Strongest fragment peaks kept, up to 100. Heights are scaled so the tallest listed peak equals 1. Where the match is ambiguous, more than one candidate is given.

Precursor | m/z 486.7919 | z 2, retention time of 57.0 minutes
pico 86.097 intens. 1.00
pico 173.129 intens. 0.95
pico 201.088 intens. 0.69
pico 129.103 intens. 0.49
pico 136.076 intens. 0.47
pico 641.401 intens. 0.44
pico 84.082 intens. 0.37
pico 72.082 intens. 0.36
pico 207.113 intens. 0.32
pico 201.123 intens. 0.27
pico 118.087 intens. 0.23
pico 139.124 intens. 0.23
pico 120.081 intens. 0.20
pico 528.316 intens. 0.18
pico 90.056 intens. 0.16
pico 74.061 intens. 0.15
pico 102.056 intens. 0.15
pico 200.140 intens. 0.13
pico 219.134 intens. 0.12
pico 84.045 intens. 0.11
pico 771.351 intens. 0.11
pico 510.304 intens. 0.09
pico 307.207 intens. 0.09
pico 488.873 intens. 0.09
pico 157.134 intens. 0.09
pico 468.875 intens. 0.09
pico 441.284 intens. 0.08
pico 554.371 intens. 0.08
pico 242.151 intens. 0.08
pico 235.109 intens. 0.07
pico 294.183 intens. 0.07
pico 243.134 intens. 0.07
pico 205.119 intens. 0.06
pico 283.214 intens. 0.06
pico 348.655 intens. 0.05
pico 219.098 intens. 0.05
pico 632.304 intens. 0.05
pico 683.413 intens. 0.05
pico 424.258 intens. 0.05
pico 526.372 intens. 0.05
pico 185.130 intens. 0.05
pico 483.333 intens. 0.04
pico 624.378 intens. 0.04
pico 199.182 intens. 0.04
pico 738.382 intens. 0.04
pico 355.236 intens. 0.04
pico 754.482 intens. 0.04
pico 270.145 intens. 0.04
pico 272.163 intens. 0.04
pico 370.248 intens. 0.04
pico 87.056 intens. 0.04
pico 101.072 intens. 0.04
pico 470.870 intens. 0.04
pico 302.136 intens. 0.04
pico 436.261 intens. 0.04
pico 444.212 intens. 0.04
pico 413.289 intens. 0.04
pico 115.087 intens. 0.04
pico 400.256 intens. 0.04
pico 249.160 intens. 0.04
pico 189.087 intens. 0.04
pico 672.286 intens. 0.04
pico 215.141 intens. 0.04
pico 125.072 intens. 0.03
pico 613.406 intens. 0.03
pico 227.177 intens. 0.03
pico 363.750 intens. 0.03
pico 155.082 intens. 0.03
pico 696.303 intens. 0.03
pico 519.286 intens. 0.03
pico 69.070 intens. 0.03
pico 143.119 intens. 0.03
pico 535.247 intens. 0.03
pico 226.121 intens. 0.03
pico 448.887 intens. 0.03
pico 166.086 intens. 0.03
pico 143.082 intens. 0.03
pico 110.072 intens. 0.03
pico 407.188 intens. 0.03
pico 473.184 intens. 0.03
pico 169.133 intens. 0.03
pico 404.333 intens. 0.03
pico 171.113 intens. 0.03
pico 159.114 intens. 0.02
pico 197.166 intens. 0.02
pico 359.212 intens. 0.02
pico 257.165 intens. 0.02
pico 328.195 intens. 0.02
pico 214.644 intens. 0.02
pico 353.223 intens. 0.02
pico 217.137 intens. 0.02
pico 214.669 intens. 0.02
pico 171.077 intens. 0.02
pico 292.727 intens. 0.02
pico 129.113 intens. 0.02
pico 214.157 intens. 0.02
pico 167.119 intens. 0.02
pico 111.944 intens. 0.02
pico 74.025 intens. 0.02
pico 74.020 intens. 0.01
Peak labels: 90.056 y1 +A | 219.098 y2 +E | 201.123 b2 +SL | 272.163 b3 +A | 400.256 b4 +K | 528.316 b5 +Q | 641.401 b6 +I | 754.482 b7 +I | 201.088 y2-H2O | 683.413 y6-H2O | 510.304 b5-H2O | 624.378 b6-NH3 | 173.129 a2 | 613.406 a6 | 355.236 internal QII | 370.248 internal KQI | 441.284 internal LAKQ | 483.333 internal KQII | 84.045 immonium E-H2O | 84.082 immonium K-NH3 | 86.097 immonium L/I | 101.072 immonium Q | 102.056 immonium E
Candidate sequences: {"SLAKQIIEA": "99%"}
Modified residues: none
Chemical formula: C43H77N11O14
Error: +4.2 ppm
Intensity explained: 48%
Backbone bonds with an ion: 7 of 8
Neutral mass: 971.569 Da
Order not shown by the fragments: S1-L2

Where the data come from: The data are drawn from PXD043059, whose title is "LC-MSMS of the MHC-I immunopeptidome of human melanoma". The sample was prepared from Homo sapiens. Sample conditions: extract: MHC class I immunoprecipitated peptides. Was there a digestion step? No, the peptides were measured without protease treatment. Note that the instrument was orbitrap.